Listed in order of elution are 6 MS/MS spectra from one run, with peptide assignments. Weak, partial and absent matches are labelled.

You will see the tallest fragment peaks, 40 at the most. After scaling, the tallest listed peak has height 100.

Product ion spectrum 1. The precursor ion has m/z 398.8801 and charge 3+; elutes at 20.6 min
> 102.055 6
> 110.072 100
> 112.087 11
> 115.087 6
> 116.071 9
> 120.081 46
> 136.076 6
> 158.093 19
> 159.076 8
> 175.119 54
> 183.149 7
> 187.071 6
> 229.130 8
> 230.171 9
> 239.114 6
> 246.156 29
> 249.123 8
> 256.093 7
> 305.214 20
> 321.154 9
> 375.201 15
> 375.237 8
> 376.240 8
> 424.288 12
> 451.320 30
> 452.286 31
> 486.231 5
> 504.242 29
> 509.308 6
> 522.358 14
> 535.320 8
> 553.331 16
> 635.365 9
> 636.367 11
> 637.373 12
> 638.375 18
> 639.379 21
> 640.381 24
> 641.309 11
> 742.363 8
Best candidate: (tmtpro)-FTHEEAR picked at isotope +1
Confidence in the match: 99%
Observed mass: 1193.618 Da (M+1 peak)
Peak labels: 175.119 y1 +R, 246.156 y2 +A, 375.201 y3 +E, 504.242 y4 +E, 321.154 y5^2+ +H, 452.286 b1 +(tmtpro)-F, 553.331 b2 +T, 158.093 y1-NH3, 229.130 y2-NH3, 486.231 y4-H2O, 535.320 b2-H2O, 424.288 a1, 239.114 int(TH), 102.055 E immonium, 110.072 H immonium, 112.087 R-NH3 immonium, 120.081 F immonium, 305.214 cleaved tag

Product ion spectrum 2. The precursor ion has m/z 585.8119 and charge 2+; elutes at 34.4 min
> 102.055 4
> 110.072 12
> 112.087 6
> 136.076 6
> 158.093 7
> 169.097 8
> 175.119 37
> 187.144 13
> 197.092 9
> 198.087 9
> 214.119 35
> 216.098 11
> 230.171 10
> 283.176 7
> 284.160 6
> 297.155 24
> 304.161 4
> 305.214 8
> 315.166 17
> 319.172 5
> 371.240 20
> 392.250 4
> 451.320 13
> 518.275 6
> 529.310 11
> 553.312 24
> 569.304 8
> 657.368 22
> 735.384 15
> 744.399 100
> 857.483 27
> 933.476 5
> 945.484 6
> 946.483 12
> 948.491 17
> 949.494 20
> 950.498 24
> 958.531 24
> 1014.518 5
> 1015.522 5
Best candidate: (tmtpro)-SVEDM(ox)LR picked at isotope +1
Confidence in the match: 60%
Observed mass: 1169.609 Da (M+1 peak)
Peak labels: 175.119 y1 +R, 392.250 b1 +(tmtpro)-S, 735.384 b4 +VED, 158.093 y1-NH3, 371.240 y3-CH4SO, 553.312 p-CH4SO^2+, 102.055 E immonium, 112.087 R-NH3 immonium, 305.214 cleaved tag

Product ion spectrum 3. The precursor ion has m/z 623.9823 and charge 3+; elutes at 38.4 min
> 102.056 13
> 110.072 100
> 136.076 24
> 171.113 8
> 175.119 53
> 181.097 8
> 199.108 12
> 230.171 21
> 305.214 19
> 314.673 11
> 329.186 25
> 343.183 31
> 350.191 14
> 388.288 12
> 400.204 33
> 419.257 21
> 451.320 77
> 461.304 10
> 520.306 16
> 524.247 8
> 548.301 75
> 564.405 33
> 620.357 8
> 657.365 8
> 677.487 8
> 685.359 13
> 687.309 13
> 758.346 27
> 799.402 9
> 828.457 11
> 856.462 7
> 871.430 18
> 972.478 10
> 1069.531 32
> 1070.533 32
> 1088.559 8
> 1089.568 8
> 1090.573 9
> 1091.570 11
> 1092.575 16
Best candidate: (tmtpro)-NEHNPTIAYAYDR picked at isotope +2
Confidence in the match: 99%
Observed mass: 1868.925 Da (M+2 peak)
Peak labels: 175.119 y1 +R, 524.247 y4 +AYD, 687.309 y5 +Y, 758.346 y6 +A, 871.430 y7 +I, 972.478 y8 +T, 1069.531 y9 +P, 419.257 b1 +(tmtpro)-N, 548.301 b2 +E, 685.359 b3 +H, 343.183 b3^2+, 799.402 b4 +N, 400.204 b4^2+, 1092.575 b7-H2O, 520.306 a2, 657.365 a3, 171.113 int(PT-CO), 181.097 int(PT-H2O), 199.108 int(PT), 102.056 E immonium, 110.072 H immonium, 136.076 Y immonium, 305.214 cleaved tag, 1070.533 y9 iso1

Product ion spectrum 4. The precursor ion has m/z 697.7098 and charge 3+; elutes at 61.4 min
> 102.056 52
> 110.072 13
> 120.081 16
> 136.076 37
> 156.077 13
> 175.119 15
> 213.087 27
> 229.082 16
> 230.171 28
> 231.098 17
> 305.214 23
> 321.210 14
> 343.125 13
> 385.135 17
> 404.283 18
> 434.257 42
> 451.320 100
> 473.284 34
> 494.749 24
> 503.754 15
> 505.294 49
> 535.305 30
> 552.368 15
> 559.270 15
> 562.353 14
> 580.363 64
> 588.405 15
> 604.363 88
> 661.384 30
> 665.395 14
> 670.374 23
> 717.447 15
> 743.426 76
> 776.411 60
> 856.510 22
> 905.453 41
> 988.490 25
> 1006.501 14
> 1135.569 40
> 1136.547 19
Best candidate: (tmtpro)-EAVGDETEVIYEK(tmtpro) picked at isotope +1
Confidence in the match: 99%
Observed mass: 2090.108 Da (M+1 peak)
Peak labels: 451.320 y1 +K(tmtpro), 580.363 y2 +E, 743.426 y3 +Y, 856.510 y4 +I, 434.257 b1 +(tmtpro)-E, 505.294 b2 +A, 604.363 b3 +V, 661.384 b4 +G, 776.411 b5 +D, 905.453 b6 +E, 1006.501 b7 +T, 562.353 y2-H2O, 988.490 b7-H2O, 213.087 int(ET-H2O), 231.098 int(ET), 102.056 E immonium, 136.076 Y immonium, 305.214 cleaved tag

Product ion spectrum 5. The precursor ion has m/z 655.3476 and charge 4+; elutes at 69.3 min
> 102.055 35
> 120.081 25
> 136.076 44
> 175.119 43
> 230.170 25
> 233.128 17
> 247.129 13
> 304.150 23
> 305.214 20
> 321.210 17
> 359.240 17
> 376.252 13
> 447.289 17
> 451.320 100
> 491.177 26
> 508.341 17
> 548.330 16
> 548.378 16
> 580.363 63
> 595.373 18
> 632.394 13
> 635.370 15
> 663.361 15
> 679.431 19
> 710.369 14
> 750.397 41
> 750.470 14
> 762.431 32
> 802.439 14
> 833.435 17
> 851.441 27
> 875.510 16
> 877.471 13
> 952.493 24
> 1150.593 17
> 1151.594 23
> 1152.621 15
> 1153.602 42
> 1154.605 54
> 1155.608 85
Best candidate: (tmtpro)-AATSDTLTAPYN(deam)DLEAVEK(tmtpro)
Confidence in the match: 85%
Close rivals: (tmtpro)-AATSDTLTAPYNDLEAVEK(tmtpro) picked at isotope +1, 5%
Precursor error: -0.3 ppm; Observed mass: 2617.361 Da
Peak labels under the best match: 451.320 y1 +K(tmtpro), 580.363 y2 +E, 679.431 y3 +V, 750.470 y4 +A, 376.252 b1 +(tmtpro)-A, 447.289 b2 +A, 635.370 b4 +TS, 750.397 b5 +D, 851.441 b6 +T, 833.435 b6-H2O, 491.177 int(PYN(deam)D), 102.055 E immonium, 136.076 Y immonium, 305.214 cleaved tag

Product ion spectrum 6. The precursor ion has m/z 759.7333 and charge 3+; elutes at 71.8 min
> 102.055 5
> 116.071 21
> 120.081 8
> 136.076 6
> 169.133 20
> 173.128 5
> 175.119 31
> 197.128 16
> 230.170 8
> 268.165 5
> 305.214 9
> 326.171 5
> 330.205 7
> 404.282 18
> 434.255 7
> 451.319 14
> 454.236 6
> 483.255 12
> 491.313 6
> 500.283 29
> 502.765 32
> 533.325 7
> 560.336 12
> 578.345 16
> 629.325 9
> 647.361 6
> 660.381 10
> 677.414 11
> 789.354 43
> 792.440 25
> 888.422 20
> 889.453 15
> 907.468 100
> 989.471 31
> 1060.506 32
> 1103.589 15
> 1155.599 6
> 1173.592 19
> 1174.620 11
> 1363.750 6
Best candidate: (tmtpro)-VSSVDDPVLATVC(cam)EPVER picked at isotope +1
Confidence in the match: 99%
Observed mass: 2276.178 Da (M+1 peak)
Peak labels: 175.119 y1 +R, 500.283 y4 +PVE, 629.325 y5 +E, 789.354 y6 +C(cam), 888.422 y7 +V, 989.471 y8 +T, 1060.506 y9 +A, 1173.592 y10 +L, 404.282 b1 +(tmtpro)-V, 491.313 b2 +S, 578.345 b3 +S, 677.414 b4 +V, 792.440 b5 +D, 907.468 b6 +D, 1103.589 b8 +PV, 483.255 y4-NH3, 560.336 b3-H2O, 889.453 b6-H2O, 169.133 int(PV-CO), 197.128 int(PV), 326.171 int(EPV), 102.055 E immonium, 305.214 cleaved tag

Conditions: Source organism: Arabidopsis thaliana. Enzyme: trypsin. Instrument used: Q Exactive HF. Fragmentation used: HCD.